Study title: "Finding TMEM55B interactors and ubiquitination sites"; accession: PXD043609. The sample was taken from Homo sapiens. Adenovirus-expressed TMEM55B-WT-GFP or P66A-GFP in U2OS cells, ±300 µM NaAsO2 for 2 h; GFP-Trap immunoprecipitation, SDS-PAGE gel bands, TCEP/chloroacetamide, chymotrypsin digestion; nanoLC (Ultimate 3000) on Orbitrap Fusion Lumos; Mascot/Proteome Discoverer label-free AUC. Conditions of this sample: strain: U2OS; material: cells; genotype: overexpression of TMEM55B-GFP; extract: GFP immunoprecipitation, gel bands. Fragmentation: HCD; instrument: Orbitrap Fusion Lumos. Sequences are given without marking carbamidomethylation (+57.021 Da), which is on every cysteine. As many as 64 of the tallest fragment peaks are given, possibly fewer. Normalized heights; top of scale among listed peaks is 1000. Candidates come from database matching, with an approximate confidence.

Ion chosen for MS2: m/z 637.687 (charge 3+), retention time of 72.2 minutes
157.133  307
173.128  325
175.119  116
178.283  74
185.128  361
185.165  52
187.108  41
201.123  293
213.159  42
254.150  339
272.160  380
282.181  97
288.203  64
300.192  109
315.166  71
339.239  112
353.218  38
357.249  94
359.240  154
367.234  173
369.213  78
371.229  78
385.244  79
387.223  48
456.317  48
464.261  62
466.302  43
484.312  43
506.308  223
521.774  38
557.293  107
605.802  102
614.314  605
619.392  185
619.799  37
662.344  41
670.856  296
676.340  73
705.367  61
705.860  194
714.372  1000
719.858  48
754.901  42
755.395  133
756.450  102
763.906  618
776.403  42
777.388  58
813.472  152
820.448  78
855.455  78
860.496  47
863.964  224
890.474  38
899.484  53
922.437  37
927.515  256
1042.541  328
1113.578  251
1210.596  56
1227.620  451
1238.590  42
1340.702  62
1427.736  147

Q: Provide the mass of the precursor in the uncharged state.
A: 1910.039 Da, i.e. (m/z − 1.00728) × 3.

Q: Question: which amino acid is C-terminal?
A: R = arginine.

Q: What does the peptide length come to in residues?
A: The peptide has 18 residues.

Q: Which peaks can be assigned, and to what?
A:
m/z 157.13: a2
m/z 173.13: SL-CO internal
m/z 175.12: y1
m/z 185.13: b2
m/z 185.17: LV-CO internal
m/z 187.11: VS internal
m/z 201.12: SL internal
m/z 213.16: LV internal
m/z 254.15: b3-H2O
m/z 272.16: b3
m/z 282.18: SLV-H2O internal
m/z 288.20: y2
m/z 300.19: SLV internal
m/z 315.17: SIN internal
m/z 357.25: a4
m/z 359.24: y3
m/z 367.23: b4-H2O
m/z 371.23: ASLV internal
m/z 385.24: b4
m/z 387.22: SLVS internal
m/z 456.32: a5
m/z 464.26: y8(2+)
m/z 466.30: b5-H2O
m/z 484.31: b5
m/z 506.31: y4
m/z 521.77: y9(2+)
m/z 557.29: y10(2+)
m/z 605.80: y11-NH3(2+)
m/z 614.31: y11(2+)
m/z 619.39: y5
m/z 662.34: y12-NH3(2+)
m/z 670.86: y12(2+)
m/z 705.37: y13-H2O(2+)
m/z 705.86: y13-NH3(2+)
m/z 714.37: y13(2+)
m/z 754.90: y14-H2O(2+)
m/z 755.40: y14-NH3(2+)
m/z 756.45: y6
m/z 763.91: y14(2+)
m/z 813.47: y7
m/z 820.45: y15(2+)
m/z 855.46: y16-NH3(2+)
m/z 863.96: y16(2+)
m/z 890.47: y17-H2O(2+)
m/z 899.48: y17(2+)
m/z 927.52: y8
m/z 1042.54: y9
m/z 1113.58: y10
m/z 1210.60: y11-NH3
m/z 1227.62: y11
m/z 1340.70: y12
m/z 1427.74: y13

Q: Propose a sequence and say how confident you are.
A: LASLVSINADNGHLFALR - 99%

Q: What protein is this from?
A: Protocadherin beta-16 (PCDHB16, Q9NRJ7), residues 500 to 517 (not unique: other genes encoding it, 7).

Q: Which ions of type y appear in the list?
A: y1, y2, y3, y4, y5, y6, y7, y8, y9, y10, y11, y12, y13, y14, y15, y16 and y17.

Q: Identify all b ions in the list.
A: b2, b3, b4 and b5.